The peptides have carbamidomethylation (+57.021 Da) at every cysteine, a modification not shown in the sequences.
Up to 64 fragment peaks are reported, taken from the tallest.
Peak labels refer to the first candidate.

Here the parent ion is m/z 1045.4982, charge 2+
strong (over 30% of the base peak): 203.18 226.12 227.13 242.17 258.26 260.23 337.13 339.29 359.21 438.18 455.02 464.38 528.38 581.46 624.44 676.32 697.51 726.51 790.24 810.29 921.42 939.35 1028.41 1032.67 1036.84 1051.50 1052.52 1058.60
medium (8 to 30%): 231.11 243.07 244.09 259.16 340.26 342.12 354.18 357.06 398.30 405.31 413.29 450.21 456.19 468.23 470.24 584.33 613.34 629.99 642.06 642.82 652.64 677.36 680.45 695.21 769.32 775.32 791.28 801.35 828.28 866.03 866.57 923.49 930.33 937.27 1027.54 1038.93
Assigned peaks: none made
Best candidate: not identified

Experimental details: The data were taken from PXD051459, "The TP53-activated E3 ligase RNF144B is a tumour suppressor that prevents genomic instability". Organism(s): Mus musculus. The peptides come from proteins digested with trypsin. Instrument used: Orbitrap Eclipse. Fragmentation used: HCD. Fragment tolerance: 0.5 m/z.